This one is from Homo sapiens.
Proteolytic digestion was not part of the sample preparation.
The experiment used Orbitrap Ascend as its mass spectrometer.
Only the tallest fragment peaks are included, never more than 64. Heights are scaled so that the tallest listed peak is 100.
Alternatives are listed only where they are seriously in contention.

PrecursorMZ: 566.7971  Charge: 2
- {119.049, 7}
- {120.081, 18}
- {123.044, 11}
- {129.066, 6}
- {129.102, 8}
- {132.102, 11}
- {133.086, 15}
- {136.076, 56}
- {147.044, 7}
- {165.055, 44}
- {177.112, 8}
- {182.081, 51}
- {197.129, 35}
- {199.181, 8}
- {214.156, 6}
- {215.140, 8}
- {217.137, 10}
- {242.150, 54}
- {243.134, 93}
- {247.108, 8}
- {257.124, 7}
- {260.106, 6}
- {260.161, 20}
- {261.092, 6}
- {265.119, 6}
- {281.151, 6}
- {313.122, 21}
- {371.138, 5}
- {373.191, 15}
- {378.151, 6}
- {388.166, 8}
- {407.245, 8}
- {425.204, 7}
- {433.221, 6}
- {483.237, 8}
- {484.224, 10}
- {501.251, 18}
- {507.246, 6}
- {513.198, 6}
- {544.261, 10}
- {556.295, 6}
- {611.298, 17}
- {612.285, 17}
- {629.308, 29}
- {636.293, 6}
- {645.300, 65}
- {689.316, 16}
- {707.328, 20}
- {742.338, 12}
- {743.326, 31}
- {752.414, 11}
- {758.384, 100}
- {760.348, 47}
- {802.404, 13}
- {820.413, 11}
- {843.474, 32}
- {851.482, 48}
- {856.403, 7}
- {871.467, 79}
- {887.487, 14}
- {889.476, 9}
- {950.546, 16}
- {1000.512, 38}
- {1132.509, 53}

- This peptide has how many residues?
  9 residues.

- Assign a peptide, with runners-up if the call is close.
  {"QLMQQMIQL": "very high, 99%"}

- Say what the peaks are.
  132.10 = y1+, 214.16 = a2+, 242.15 = b2+, 243.13 = y2-NH3+, 260.16 = y2+, 373.19 = b3+, 388.17 = int MQQ, 483.24 = b4-H2O+, 484.22 = b4-NH3+, 501.25 = b4+, 611.30 = b5-H2O+, 612.29 = b5-NH3+, 629.31 = b5+, 742.34 = b6-H2O+, 743.33 = b6-NH3+, 760.35 = b6+, 856.40 = b7-NH3+
Apparently also in the isolation window: YTELEAIMY, 2+, precursor 566.77. Ions: 182.08 = y1+, 265.12 = b2+, 313.12 = y2+, 507.25 = b4+, 636.29 = b5+, 707.33 = b6+, 820.41 = b7+